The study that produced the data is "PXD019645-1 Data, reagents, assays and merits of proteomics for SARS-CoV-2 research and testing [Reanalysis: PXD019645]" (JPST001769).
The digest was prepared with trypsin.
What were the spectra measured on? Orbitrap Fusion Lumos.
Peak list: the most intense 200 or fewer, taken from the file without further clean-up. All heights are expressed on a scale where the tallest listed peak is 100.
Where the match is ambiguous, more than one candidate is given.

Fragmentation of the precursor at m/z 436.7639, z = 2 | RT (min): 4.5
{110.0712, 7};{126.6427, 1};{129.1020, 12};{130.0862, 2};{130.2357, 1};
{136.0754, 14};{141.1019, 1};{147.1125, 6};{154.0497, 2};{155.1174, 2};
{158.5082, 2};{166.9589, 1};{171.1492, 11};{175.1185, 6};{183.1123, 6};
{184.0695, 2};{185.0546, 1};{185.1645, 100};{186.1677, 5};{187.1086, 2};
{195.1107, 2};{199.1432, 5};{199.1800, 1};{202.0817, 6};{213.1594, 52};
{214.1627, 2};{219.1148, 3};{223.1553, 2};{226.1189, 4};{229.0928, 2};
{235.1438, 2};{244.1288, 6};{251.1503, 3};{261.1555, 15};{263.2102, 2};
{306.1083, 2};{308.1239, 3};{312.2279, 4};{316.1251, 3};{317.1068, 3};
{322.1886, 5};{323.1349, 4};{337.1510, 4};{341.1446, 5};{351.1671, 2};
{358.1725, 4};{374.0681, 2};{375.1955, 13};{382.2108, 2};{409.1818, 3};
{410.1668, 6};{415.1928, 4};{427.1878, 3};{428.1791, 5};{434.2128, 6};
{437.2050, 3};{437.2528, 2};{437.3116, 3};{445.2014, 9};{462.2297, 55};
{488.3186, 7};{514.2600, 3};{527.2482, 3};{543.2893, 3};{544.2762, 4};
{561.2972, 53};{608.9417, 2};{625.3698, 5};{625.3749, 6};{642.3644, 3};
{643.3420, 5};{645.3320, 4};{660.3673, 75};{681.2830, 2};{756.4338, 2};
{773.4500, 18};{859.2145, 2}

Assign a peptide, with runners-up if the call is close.
VLVVSNNK
Confidence: very strong

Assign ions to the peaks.
y1-H2O	129.10
y1-NH3	130.09
y1	147.11
int. VV-CO	171.15
int. SN-H2O	184.07
a2	185.16
a2 M+1	186.17
int. VS	187.11
int. VV	199.14
int. SN	202.08
b2	213.16
b2 M+1	214.16
int. NN	229.09
y2-NH3	244.13
y2	261.16
b3	312.23
int. SNN	316.13
y3-NH3	358.17
y3	375.20
int. VSNN	415.19
y4-NH3	445.20
y4	462.23
y5-H2O	543.29
y5-NH3	544.28
y5	561.30
y6-NH3	643.34
y6	660.37
y7	773.45

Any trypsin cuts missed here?
No, none.